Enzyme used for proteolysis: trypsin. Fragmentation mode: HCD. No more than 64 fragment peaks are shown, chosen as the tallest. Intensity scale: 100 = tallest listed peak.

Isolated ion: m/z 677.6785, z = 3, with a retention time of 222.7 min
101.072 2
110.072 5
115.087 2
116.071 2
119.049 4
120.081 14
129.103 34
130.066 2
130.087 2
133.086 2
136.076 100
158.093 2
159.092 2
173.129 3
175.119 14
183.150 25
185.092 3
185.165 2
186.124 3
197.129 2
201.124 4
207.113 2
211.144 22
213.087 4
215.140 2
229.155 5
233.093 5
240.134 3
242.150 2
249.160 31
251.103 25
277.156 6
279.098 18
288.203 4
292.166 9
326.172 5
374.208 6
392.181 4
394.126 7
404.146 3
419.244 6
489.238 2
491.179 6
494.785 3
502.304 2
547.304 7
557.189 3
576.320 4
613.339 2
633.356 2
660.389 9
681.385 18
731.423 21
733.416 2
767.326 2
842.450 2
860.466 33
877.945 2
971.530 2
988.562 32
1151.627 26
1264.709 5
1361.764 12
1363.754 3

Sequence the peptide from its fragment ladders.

The precursor at m/z 677.6785 with charge 3+ has a neutral mass of 2030.014 Da.

y ions, from the C-terminus, starting at water plus a proton (19.018):
y1 175.119: +156.101 = R
y2 288.203: +113.084 = L/I
y3 419.244: +131.041 = M
y4 547.304: +128.060 = Q
y5 660.389: +113.085 = L/I
y6 731.423: +71.034 = A
y7 860.466: +129.043 = E
y8 988.562: +128.096 = K
y9 1151.627: +163.065 = Y
y10 1264.709: +113.082 = L/I
y11 1361.764: +97.055 = P
Spacing between the final y ion and MH+: 669.26 = a stretch of undetermined residues

In the b series, reading runs from the N-terminus and begins at a proton (1.007):
b2 277.156: +276.149 = a mass that would fit L/I + Y
b3 392.181: +115.025 = D
b ion 767.326: +375.145 = a stretch of undetermined residues

From b 392.181, y 1361.764 and the neutral mass: 278.08 = a mass that would fit D + Y, or M + M(+15.99)

From these steps alone: [gap 276.149]D[gap 278.08]PLYKEALQMLR. Mass does not tell L from I, so L stands for either.

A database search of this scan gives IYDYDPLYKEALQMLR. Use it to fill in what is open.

Gap 276.149 -> IY (276.147)
Gap 278.08 -> YD (278.090)
The peptide's calculated mass is 2030.018 Da.

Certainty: high, 99%
What each peak is: imm Y (136.076), y7+ (860.466), y8+ (988.562), a2+ (249.160), y9+ (1151.627), int YD-CO (251.103), int PL-CO (183.150), int PL (211.144), y6+ (731.423), int YD (279.098), y11++ (681.385), y1+ (175.119), y11+ (1361.764), y5+ (660.389), int YK (292.166), y4+ (547.304), int DYD (394.126), int DYDP (491.179), b2+ (277.156), y3+ (419.244), int PLY (374.208), y10+ (1264.709), int DPL (326.172), y9++ (576.320), int DP (213.087), b3+ (392.181), y2+ (288.203), y8++ (494.785), int YDYD (557.189), int DP-CO (185.092), imm Q (101.072), y1-NH3+ (158.093), int YDPL (489.238), int PLYK (502.304), y8-NH3+ (971.530), int LQ (242.150), y7-H2O+ (842.450), y14++ (877.945), b6+ (767.326)